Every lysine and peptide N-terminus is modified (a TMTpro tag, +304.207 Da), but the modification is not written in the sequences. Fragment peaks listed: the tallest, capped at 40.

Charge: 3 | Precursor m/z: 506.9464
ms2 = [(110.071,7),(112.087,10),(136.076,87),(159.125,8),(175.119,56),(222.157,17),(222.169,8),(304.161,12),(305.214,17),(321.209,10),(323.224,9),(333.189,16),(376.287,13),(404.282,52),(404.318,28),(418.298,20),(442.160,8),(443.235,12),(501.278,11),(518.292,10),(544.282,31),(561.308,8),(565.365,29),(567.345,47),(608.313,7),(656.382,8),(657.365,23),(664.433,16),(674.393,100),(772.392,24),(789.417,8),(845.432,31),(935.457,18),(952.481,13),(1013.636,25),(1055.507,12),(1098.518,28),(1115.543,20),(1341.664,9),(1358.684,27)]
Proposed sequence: VYYDLTRER
Reliability: high
Modifications: only the fixed ones
Formula: C62[13C]7H108N16[15N]2O20
Calculated monoisotopic mass: 1517.8163 Da
Precursor mass error: +0.7 ppm
Share of listed intensity explained: 70%
Cleavages seen: 7 of 8
Protein match: 2-oxoglutarate dehydrogenase complex component E1 (Ogdh, Q60597)
Taxon: Mus musculus
Observed mass: 1517.817 Da
Assignments:
immonium R-NH3: 112.087
immonium Y: 136.076
y1+: 175.119
y2+: 304.161
whole tag: 305.214
a1+: 376.287
b1+: 404.282
int(YYD): 442.160
y3-NH3+: 443.235
y4-NH3+: 544.282
y4+: 561.308
b2+: 567.345
y5-H2O+: 656.382
y5-NH3+: 657.365
y5+: 674.393
y6-NH3+: 772.392
y6+: 789.417
b4+: 845.432
y7-NH3+: 935.457
y7+: 952.481
y8-NH3+: 1098.518
y8+: 1115.543

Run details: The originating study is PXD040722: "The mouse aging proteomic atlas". The sample is from Mus musculus. Conditions of this sample: strain: C57BL/6J; genotype: wild type; mixed in run: ages 6, 15, 24 and 30 months. Protease: trypsin. The mass spectrometer used for acquisition was Orbitrap Fusion Lumos.